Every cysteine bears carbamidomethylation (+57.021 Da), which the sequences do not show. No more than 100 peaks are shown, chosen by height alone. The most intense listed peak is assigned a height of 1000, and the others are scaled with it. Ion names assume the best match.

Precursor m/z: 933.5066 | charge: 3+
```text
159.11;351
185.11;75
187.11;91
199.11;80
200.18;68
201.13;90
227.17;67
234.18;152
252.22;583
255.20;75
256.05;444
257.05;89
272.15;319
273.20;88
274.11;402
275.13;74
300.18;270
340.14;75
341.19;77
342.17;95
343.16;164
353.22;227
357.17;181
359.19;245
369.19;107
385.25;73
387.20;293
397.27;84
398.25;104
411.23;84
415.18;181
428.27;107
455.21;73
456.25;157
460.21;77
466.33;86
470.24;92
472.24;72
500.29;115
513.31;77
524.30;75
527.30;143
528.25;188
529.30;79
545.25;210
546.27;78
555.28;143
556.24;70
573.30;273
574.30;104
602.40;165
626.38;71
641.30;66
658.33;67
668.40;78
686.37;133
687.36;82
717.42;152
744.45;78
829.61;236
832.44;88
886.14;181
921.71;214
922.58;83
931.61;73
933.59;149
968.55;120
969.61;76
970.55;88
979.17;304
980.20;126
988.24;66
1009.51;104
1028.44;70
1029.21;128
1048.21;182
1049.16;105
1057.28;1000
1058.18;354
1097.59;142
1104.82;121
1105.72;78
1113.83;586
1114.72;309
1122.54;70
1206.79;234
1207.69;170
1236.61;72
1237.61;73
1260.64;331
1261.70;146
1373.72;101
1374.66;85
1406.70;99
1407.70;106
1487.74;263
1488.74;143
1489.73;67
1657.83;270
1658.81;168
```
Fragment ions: 1057.28 = y19^2, 1113.83 = y20^2, 252.22 = y2, 256.05 = b3-H2O, 274.11 = b3, 1260.64 = y10, 979.17 = y17^2, 387.20 = b4, 573.30 = b5, 1657.83 = y14, 1487.74 = y12, 359.19 = a4 or y6^2, 829.61 = y14^2, 1206.79 = y21^2, 353.22 = y3, 921.71 = y16^2, 545.25 = a5, 1048.21 = y19-H2O^2, 886.14 = y15^2, 1658.81 = y14 iso1, 602.40 = y5, 717.42 = y6, 1261.70 = y10 iso1, 555.28 = b5-H2O, 1488.74 = y12 iso1, 1097.59 = y9, 686.37 = b6, 1104.82 = y20-H2O^2, 968.55 = y8, 369.19 = b4-H2O, 1407.70 = b14-H2O, 574.30 = b5 iso1, 1373.72 = y11, 832.44 = y7, 466.33 = y4, 1374.66 = y11 iso1, 744.45 = y12^2, 668.40 = b6-H2O, 969.61 = y8 iso1, 556.24 = b5-H2O iso1, 658.33 = a6
Best candidate: GTDLWLGVDALGLNIYEK(+8.01)DDK(+8.01)LTPK(+8.01)
Confidence: 0.99
Modified residues: a heavy SILAC label on K18, a heavy SILAC label on K21 and a heavy SILAC label on K25; Elemental formula: C108[13C]18H200N24[15N]6O40; Calculated mass: 2797.4964 Da; Explained intensity: 57%; From protein: Ezrin (EZR, P15311); Protein's organism: Homo sapiens; Neutral mass: 2797.498 Da; Order not shown by the fragments: G1-D3, G7-V8, G12-L13, P24-K25

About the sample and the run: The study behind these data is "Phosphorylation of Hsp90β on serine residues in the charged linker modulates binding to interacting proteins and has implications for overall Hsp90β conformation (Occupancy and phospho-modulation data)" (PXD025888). The sample was taken from Homo sapiens. Instrument = Orbitrap Fusion. Fragment tolerance: 0.5 m/z.